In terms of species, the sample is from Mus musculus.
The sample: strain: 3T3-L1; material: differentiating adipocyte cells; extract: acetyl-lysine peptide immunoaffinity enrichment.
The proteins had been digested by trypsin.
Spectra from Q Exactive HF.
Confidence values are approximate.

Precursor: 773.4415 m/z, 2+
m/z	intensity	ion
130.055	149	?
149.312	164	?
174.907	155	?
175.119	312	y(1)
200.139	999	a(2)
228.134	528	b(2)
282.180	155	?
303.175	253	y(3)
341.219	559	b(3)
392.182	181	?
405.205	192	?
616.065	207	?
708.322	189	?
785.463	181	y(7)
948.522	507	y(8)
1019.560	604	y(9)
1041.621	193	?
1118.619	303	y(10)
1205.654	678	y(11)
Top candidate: NLLSVAYK(+42.01)NVVGAR - 99%
Modified residues: acetylation on K8; Monoisotopic mass: 1544.8675 Da; Share of listed intensity explained: 76%; Observed mass: 1544.868 Da; Residues the ladder does not order: N1-L2, K8-V11, G12-A13